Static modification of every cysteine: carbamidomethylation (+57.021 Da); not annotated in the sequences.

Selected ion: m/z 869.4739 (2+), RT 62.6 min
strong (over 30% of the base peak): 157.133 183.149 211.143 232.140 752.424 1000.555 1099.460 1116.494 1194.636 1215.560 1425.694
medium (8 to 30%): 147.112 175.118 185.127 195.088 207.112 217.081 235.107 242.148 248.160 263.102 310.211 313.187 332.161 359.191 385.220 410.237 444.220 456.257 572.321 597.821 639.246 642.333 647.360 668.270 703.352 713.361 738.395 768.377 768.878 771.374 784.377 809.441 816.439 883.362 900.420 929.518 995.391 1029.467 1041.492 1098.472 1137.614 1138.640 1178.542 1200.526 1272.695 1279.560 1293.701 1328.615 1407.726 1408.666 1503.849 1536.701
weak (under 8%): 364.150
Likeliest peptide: AYPLVGHALLMKPDGR
Confidence: 99%
Modifications: none; Calculated monoisotopic mass: 1736.9396 Da; Precursor mass error: -3.7 ppm; Explained intensity: 36%; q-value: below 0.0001; Protein match: Cytochrome P450 4V2 (CYP4V2, Q6ZWL3); Species: Homo sapiens; Residues the ladder does not order: A1-Y2, P13-D14
Identified fragments:
y1	175.12
a2	207.11
y2	232.14
b2	235.11
int PLV	310.21
b3	332.16
y4	444.22
y8-H2O²⁺	456.26
y5	572.32
y11²⁺	597.82
y12²⁺	647.36
y6	703.35
b7	738.40
y14²⁺	752.42
b8	809.44
y7	816.44
y8	929.52
y9	1000.56
y10	1137.61
y11	1194.64
y12	1293.70
y14	1503.85
Probably mixed in: ALQPIVSEEEWAHTK [z=2] - y1 147.11, b2 185.13, y2 248.16, b3 313.19, y3 385.22, b4 410.24, y5 642.33, y6 771.37, y7 900.42, y8 1029.47, y9 1116.49, y10 1215.56, y12 1425.69

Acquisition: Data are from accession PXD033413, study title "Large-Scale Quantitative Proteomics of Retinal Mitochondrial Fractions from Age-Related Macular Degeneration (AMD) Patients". Source species: Homo sapiens. Experimental condition: material: retinal pigment epithelium, organelle-enriched fraction; clinical group: no AMD (Minnesota Grading System stage 1). Digestion was done with trypsin. The instrument was Orbitrap Fusion Lumos.